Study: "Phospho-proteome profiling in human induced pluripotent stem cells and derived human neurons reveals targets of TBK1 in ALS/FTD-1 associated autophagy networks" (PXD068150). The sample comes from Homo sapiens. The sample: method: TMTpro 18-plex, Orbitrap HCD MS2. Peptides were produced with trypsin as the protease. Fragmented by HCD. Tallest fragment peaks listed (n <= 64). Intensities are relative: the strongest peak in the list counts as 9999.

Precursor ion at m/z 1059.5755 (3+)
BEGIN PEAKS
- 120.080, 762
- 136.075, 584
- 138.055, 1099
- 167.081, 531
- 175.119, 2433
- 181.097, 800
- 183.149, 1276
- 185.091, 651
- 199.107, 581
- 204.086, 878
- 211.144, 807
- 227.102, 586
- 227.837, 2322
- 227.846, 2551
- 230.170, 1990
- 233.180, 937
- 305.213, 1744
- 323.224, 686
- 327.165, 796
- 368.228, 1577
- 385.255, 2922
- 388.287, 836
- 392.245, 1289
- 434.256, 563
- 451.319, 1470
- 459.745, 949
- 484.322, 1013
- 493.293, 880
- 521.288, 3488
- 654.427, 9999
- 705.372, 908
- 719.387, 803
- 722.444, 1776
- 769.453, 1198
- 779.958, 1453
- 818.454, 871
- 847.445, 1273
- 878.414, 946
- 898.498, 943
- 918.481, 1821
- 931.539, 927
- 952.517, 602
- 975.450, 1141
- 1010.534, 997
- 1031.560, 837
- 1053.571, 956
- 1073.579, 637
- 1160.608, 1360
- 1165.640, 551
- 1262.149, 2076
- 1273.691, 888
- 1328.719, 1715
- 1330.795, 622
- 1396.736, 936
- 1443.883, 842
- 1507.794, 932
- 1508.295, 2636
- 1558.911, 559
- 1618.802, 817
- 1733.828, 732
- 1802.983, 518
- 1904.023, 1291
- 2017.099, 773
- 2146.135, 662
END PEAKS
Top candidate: (tmtpro)-SEPTQALELTEDDIK(tmtpro)EDGIVPLR (almost certain, 99%)
PTMs: a TMTpro tag on the N-terminus and a TMTpro tag on K15; Cleavages seen: 18 of 22; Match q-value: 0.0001; Observed mass: 3175.705 Da
Identified fragments: y1 175.119 | internal PT-H2O 181.097 | internal PL-CO 183.149 | internal PT 199.107 | internal PL 211.144 | internal EP 227.102 | intact tag 305.213 | internal PTQ 327.165 | y3-NH3 368.228 | y3 385.255 | b1 392.245 | y4 484.322 | a2 493.293 | b2 521.288 | y6 654.427 | b4 719.387 | y10++ 722.444 | y7 769.453 | y11++ 779.958 | b5 847.445 | y8 898.498 | b6 918.481 | y14++ 952.517 | b7 1031.560 | precursor-H2O+++ 1053.571 | y16++ 1073.579 | b8 1160.608 | y18++ 1165.640 | b17++ 1262.149 | b9 1273.691 | y21++ 1328.719 | y9 1330.795 | b20++ 1396.736 | y10 1443.883 | y11 1558.911 | b12 1618.802 | b13 1733.828 | y13 1802.983 | y14 1904.023 | y15 2017.099 | y16 2146.135